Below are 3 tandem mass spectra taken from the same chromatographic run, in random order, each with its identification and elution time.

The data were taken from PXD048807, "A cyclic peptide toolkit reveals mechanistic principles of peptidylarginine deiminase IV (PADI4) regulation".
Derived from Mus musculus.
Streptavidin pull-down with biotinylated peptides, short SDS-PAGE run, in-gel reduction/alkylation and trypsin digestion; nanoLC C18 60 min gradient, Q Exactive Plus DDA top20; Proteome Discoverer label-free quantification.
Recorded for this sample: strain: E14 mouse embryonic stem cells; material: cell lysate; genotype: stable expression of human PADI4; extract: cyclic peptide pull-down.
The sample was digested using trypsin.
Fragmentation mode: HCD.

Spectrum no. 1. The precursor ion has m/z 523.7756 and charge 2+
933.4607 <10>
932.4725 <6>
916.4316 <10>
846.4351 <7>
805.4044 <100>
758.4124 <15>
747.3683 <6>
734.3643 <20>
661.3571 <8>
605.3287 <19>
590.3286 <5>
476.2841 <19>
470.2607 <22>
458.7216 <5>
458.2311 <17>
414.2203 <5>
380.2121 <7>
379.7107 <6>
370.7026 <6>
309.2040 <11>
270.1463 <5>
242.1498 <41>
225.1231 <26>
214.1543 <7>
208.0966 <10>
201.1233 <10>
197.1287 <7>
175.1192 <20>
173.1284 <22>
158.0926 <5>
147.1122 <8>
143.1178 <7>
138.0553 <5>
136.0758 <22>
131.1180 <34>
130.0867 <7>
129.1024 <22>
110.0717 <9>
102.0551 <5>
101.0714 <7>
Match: LQAEETSLR
Estimated probability: 99%
Marked peaks: 101.0714 = imm Q, 102.0551 = imm E, 158.0926 = y1-17, 173.1284 = internal SL-28, 175.1192 = y1, 201.1233 = internal SL, 214.1543 = a2, 225.1231 = b2-17, 242.1498 = b2, 458.2311 = y8-18^2+, 458.7216 = y8-17^2+, 476.2841 = y4, 605.3287 = y5, 734.3643 = y6, 805.4044 = y7, 916.4316 = y8-17, 933.4607 = y8
tR = 33.6 min

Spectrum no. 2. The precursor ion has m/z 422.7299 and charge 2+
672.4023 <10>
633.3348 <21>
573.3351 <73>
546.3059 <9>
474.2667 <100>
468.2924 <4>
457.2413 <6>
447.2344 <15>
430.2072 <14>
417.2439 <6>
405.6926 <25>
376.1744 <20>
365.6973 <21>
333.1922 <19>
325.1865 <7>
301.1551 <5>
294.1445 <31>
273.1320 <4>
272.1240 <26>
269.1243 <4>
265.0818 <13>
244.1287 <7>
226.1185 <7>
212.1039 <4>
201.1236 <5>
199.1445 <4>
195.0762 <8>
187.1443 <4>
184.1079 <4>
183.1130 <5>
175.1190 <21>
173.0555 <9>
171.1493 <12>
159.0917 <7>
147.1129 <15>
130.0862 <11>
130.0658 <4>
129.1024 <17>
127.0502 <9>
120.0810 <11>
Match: GDVVGLER
Estimated probability: 99%
Marked peaks: 171.1493 = internal VV-28, 173.0555 = b2, 175.1190 = y1, 199.1445 = internal VV, 244.1287 = a3, 272.1240 = b3, 417.2439 = y3, 457.2413 = y4-17, 474.2667 = y4, 573.3351 = y5, 672.4023 = y6
tR = 36.1 min

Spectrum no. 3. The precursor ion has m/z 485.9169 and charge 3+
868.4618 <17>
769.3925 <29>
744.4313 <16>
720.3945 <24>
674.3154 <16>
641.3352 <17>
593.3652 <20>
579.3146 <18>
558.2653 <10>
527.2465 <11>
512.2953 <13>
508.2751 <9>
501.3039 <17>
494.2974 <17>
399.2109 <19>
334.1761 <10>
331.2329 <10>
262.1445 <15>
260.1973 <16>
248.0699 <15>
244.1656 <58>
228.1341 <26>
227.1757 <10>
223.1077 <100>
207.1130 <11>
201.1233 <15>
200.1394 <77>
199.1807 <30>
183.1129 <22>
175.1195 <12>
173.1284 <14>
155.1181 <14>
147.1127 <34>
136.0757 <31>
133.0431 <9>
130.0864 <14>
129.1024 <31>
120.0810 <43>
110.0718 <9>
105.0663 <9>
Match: NLLSC(+57.02)VQEIHSR
Estimated probability: 99%
Marked peaks: 110.0718 = imm H, 133.0431 = imm C(cam), 175.1195 = y1, 200.1394 = a2, 228.1341 = b2, 399.2109 = y3, 512.2953 = y4, 558.2653 = y9^2+, 641.3352 = y5, 769.3925 = y6, 868.4618 = y7
tR = 48.7 min